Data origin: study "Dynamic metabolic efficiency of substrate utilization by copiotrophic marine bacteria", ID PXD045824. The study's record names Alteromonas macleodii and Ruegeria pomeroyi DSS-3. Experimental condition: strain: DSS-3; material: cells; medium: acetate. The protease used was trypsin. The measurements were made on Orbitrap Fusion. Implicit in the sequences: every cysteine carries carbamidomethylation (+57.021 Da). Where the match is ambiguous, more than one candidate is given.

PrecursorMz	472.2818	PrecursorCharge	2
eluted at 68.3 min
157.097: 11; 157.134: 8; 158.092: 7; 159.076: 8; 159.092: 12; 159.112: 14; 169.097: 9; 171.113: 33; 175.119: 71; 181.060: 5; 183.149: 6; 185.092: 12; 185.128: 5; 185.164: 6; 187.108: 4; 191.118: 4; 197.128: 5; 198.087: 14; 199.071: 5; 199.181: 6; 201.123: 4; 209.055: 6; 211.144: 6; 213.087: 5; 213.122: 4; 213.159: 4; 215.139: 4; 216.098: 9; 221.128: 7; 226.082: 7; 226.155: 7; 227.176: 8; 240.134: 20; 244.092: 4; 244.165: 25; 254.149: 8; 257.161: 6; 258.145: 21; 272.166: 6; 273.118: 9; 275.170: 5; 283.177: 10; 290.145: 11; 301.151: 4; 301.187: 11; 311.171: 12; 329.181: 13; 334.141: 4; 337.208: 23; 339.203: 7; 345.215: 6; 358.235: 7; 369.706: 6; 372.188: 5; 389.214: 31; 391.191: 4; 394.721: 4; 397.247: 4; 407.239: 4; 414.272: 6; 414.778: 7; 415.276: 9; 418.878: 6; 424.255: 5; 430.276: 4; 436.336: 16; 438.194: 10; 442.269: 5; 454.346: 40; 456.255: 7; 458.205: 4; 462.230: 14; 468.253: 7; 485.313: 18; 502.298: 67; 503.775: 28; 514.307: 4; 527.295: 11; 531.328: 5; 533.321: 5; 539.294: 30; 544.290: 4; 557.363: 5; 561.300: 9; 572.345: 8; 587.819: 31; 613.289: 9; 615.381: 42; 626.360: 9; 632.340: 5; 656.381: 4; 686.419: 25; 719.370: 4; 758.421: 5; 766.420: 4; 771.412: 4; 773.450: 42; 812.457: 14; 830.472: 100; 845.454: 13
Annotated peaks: 157.134 (internal-AL-CO), 158.092 (y1-NH3), 159.076 (internal-SA), 171.113 (b2), 175.119 (y1), 185.128 (internal-AL), 185.164 (internal-LV-CO), 198.087 (internal-GSA-H2O), 199.181 (internal-LL-CO), 213.159 (internal-LV), 216.098 (internal-GSA), 227.176 (internal-LL), 240.134 (b3-H2O), 258.145 (b3), 273.118 (y2-NH3), 290.145 (y2), 301.187 (a4), 311.171 (b4-H2O), 329.181 (b4), 372.188 (y3-NH3), 389.214 (y3), 414.272 (a5), 424.255 (b5-H2O), 442.269 (b5), 502.298 (y4), 615.381 (y5), 686.419 (y6), 773.450 (y7), 812.457 (y8-H2O), 830.472 (y8)
Possible sequences:
1) IGSALLVDR (near certain)
Formula: C41H74N12O13
Theoretical neutral mass: 942.5498 Da
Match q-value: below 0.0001
Source protein: Glutamate 5-kinase (proB, Q5LRY5)
Residues: 14-22
Taxon: Ruegeria pomeroyi
Observed mass: 942.549 Da
Stretches of unproven order: none